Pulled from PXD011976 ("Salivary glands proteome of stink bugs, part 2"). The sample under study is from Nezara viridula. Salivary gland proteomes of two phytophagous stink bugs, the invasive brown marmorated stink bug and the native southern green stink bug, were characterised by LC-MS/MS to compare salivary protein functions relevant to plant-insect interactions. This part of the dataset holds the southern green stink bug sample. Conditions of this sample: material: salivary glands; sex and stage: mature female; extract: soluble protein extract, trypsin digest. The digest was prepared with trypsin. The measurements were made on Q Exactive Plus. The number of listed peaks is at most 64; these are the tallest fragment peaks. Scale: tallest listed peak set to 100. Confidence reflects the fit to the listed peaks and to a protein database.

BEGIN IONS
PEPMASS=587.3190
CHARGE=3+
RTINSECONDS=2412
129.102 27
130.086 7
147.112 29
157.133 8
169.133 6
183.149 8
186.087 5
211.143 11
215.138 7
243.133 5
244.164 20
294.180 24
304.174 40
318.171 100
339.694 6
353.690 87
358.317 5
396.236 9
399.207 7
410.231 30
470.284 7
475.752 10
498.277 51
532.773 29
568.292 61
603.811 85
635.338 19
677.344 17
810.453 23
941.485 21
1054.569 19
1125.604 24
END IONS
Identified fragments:
129.102	y(1)-18
130.086	y(1)-17
147.112	y(1)
186.087	int(NA)
294.180	y(2)
318.171	b(5)^2
353.690	b(6)^2
399.207	b(3)
410.231	b(7)^2
470.284	a(4)
475.752	b(8)^2
498.277	b(4)
532.773	b(9)^2
568.292	b(10)^2
603.811	b(11)^2
635.338	b(5)
677.344	b(12)^2
810.453	y(7)
941.485	y(8)
1054.569	y(9)
1125.604	y(10)
Shortlist:
- RQNVHALMNAAFLFK - 0.99
Chemical formula: C80H126N24O19S | Intensity explained: 85% | Backbone bonds with an ion: 12 of 14 | Source protein: Uncharacterized protein (NEZAVI_LOCUS11714, A0A9P0HJH1) | Protein positions: 428-442 | Order taken from the database: R1-N3